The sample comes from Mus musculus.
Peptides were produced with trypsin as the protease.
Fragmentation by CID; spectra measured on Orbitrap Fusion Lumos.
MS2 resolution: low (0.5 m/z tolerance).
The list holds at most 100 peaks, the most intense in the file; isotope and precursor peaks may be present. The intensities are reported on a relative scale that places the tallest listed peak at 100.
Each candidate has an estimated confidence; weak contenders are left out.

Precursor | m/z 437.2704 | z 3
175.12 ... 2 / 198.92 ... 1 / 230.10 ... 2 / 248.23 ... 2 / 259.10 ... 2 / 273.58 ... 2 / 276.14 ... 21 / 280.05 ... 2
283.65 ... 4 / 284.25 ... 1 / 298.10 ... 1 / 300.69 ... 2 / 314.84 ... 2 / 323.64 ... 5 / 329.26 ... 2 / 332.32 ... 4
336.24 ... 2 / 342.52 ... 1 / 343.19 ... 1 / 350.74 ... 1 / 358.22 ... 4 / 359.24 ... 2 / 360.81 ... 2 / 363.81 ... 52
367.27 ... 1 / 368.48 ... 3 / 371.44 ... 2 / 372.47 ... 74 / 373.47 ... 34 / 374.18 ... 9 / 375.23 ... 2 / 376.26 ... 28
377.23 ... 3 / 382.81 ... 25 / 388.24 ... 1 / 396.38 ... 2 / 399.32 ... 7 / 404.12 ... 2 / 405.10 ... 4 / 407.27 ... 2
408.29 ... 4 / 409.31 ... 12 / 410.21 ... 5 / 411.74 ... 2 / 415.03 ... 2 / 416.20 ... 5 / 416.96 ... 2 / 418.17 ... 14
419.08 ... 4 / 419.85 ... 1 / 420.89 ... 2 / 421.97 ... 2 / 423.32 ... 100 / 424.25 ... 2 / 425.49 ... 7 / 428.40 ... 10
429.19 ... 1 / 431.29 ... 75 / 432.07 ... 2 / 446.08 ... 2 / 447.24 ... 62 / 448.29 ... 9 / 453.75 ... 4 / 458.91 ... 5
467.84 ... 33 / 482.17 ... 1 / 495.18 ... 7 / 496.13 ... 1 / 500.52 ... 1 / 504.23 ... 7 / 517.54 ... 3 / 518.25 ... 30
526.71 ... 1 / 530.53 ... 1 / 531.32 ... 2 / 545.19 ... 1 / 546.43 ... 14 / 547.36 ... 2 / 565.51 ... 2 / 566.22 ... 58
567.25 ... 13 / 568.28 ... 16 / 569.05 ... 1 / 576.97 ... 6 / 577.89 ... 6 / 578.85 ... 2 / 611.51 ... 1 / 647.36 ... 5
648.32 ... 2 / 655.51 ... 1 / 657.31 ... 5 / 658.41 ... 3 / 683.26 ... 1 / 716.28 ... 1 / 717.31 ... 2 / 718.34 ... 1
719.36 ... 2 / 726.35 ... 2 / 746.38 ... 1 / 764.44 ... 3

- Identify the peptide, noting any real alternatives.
  (+229.16)-HGAAPTVAK(+229.16) (high)

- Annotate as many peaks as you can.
  283.65 b4++, 358.22 y1-H2O, 363.81 y5-H2O++, 372.47 y5++, 374.18 b6-H2O++ or b6-NH3++, 376.26 y1, 377.23 y1 isotope, 382.81 b6++, 408.29 y6++, 423.32 b7-H2O++, 431.29 prec-H2O+++, 447.24 y2, 448.29 y2 isotope, 467.84 b8++, 495.18 b3, 496.13 b3 isotope, 546.43 y3, 547.36 y3 isotope, 566.22 b4, 567.25 b4 isotope, 647.36 y4, 648.32 y4 isotope, 764.44 b6